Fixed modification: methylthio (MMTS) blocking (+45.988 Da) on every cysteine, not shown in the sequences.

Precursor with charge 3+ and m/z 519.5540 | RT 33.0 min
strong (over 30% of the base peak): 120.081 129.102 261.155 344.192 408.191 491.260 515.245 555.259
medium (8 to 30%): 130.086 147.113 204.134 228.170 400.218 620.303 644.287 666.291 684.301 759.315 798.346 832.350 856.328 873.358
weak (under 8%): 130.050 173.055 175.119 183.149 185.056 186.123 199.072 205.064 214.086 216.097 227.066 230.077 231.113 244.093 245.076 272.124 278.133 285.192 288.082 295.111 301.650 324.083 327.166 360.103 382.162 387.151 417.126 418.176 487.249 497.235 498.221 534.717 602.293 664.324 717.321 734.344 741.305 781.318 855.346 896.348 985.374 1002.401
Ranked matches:
1. KVGDDEDNEFM[Oxidation]GGK, 99%
Mods: oxidation on M11 | Elemental formula: C63H97N17O27S | Calculated mass: 1555.6461 Da | Error: -3.8 ppm | Matched intensity: 89% | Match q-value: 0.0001 | Source protein: RRM domain-containing protein (AXG93_203s1170, A0A176VK52) | Protein positions: 356-369 | Order not fixed by the main ion series: K1-V2
Peak identities: F immonium 120.081 | y1-H2O 129.102 | y1-NH3 130.086 | y1 147.113 | int. GD 173.055 | y2-H2O 186.123 | y2 204.134 | int. M[Oxidation]G 205.064 | int. NE-CO 216.097 | int. DE-H2O 227.066 | b2 228.170 | int. DN 230.077 | int. NE 244.093 | int. DE 245.076 | y3 261.155 | int. VGD 272.124 | y5^2 278.133 | b3 285.192 | int. GDD 288.082 | int. FM[Oxidation] 295.111 | y4-CH4SO 344.192 | int. DDE 360.103 | int. VGDD 387.151 | b4 400.218 | y4 408.191 | int. GDDE 417.126 | a5 487.249 | y5-CH4SO 491.260 | b5-H2O 497.235 | b5-NH3 498.221 | b5 515.245 | y5 555.259 | y6-CH4SO 620.303 | b6 644.287 | y6-H2O 666.291 | y6 684.301 | y7-CH4SO 734.344 | b7-H2O 741.305 | b7 759.315 | y7-NH3 781.318 | y7 798.346 | b8-H2O 855.346 | b8-NH3 856.328 | b8 873.358 | y8-NH3 896.348 | b9-NH3 985.374 | b9 1002.401

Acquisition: The sample comes from Marchantia polymorpha. The proteins had been digested by trypsin. The mass spectrometer used was Orbitrap Exploris 480, with HCD as the fragmentation method.